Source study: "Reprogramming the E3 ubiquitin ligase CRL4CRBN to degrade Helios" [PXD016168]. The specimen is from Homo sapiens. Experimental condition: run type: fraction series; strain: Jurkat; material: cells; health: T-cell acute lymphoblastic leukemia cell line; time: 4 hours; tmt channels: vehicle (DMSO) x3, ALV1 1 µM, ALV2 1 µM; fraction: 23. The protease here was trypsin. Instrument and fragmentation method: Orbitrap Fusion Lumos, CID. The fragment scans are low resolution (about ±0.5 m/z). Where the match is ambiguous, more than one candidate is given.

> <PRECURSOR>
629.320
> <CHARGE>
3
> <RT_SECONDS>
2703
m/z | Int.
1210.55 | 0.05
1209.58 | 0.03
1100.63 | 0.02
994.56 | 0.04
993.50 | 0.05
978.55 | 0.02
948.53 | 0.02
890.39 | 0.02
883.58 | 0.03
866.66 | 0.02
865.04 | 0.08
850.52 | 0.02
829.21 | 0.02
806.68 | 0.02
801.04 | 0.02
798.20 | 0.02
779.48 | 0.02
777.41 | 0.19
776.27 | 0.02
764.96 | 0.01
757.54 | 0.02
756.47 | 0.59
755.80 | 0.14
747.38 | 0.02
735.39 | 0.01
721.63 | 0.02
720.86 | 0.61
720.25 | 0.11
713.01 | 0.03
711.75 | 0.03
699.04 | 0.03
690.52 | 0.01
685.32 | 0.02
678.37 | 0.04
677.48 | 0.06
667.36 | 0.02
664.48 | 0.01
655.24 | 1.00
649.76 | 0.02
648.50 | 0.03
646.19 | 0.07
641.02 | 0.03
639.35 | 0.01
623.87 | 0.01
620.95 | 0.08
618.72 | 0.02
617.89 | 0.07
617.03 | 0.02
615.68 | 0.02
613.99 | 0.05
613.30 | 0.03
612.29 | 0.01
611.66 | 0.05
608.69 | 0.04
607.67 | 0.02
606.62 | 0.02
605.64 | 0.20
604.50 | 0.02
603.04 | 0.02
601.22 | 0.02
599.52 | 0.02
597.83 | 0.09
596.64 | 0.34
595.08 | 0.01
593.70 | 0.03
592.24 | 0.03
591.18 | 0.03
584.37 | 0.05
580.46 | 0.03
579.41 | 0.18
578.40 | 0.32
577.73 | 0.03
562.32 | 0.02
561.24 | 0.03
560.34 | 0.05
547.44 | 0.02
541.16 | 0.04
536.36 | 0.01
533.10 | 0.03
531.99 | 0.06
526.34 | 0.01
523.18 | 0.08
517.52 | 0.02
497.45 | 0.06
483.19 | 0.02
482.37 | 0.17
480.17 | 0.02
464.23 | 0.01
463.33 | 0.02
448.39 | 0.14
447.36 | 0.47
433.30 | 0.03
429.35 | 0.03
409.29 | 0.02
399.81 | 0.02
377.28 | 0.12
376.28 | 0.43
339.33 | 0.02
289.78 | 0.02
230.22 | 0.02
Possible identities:
#1 (tmt)-TTESSEESEVMAK(tmt): secure, 99%
Modified residues: a TMT 6/10/11-plex tag on the N-terminus and a TMT 6/10/11-plex tag on K13; Elemental formula: C72[13C]8H134N16[15N]2O31S; Share of listed intensity explained: 48%; Species: Homo sapiens; Precursor neutral mass: 1884.938 Da
Fragment matches: 376.28: y1 +K(tmt) | 447.36: y2 +A | 578.40: y3 +M | 677.48: y4 +V | 648.50: b4 | 993.50: b7 +SEE | 497.45: b7 2+ | 1209.58: b9 +SE | 605.64: b9 2+ | 655.24: b10 2+ +V | 720.25: b11 2+ +M | 755.80: b12 2+ +A | 429.35: y2-H2O | 560.34: y3-H2O | 596.64: b9-H2O 2+ | 377.28: y1 isotope | 448.39: y2 isotope | 994.56: b7 isotope